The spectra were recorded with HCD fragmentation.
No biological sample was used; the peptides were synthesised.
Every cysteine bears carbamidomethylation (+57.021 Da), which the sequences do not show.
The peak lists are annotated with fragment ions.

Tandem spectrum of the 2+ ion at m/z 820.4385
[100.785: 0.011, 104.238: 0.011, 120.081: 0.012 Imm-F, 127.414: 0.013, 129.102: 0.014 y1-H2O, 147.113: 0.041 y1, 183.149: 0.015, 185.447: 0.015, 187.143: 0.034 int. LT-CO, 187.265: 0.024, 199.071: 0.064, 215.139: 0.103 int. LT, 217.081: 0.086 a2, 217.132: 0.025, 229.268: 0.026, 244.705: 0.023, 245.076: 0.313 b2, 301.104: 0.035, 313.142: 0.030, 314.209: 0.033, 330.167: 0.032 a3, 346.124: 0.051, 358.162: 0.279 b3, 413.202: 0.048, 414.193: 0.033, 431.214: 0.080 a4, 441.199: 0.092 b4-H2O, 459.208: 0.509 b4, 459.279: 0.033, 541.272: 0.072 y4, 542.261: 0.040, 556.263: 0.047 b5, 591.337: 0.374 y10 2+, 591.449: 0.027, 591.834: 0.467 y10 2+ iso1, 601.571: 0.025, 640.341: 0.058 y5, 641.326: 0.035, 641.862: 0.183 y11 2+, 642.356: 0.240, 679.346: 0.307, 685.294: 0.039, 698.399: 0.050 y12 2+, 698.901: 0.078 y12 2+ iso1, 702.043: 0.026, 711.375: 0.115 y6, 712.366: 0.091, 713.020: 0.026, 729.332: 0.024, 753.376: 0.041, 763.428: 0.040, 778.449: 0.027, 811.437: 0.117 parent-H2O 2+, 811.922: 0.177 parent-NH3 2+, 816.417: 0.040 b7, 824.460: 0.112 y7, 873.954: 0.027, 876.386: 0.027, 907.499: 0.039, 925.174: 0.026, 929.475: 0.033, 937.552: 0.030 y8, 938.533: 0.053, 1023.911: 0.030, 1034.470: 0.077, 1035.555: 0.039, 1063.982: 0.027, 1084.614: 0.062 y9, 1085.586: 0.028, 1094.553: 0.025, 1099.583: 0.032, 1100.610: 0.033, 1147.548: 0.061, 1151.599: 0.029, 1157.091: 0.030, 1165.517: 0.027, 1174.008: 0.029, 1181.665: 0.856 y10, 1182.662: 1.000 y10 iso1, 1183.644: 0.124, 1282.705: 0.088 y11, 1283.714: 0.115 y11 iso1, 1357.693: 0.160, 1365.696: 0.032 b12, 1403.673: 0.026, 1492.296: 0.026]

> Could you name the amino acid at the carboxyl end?
K, lysine.

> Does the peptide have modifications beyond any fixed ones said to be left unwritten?
No modifications to list.

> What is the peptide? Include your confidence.
  DELTPFLLAVHEQK: high